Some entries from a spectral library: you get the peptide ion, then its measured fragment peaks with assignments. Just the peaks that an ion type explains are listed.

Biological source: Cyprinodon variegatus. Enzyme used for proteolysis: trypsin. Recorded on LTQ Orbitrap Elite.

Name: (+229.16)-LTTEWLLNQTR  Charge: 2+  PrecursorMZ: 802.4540
158.093: 9% = y1-NH3
175.119: 27% = y1
230.170: 100% = tag ion
276.166: 7% = y2
315.259: 28% = a1
343.254: 23% = b1
417.178: 9% = internal-TEW
444.303: 13% = b2
501.242: 7% = y4-NH3
518.224: 11% = internal-TTEW
518.269: 9% = y4
545.349: 11% = b3
631.350: 8% = y5
646.396: 17% = a4
674.391: 68% = b4
744.431: 8% = y6
832.474: 24% = a5
860.471: 43% = b5
930.513: 19% = y7
973.551: 21% = b6
1059.546: 7% = y8
1160.596: 9% = y9
1261.652: 17% = y10
1603.900: 20% = p
Reliability: 0.99

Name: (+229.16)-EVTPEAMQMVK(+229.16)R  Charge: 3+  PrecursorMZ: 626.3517
175.119: 31% = y1
230.170: 100% = tag ion
331.219: 14% = a1
359.213: 29% = b1
430.287: 10% = a2
458.279: 23% = b2
559.328: 39% = b3
785.426: 12% = b5
856.461: 16% = b6
890.549: 13% = y5
1318.711: 66% = y9
Reliability: 0.99

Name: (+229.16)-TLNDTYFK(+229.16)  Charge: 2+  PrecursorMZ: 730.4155
136.076: 6% = Y immonium
230.170: 100% = tag ion
303.223: 19% = a1
331.218: 30% = b1
376.276: 26% = y1
444.303: 8% = b2
523.343: 15% = y2
558.344: 11% = b3
673.372: 37% = b4
686.405: 9% = y3
746.425: 6% = a5
774.417: 13% = b5
787.457: 13% = y4
909.480: 5% = a6
937.474: 7% = b6
1016.521: 7% = y6
1459.815: 19% = p
Reliability: 0.99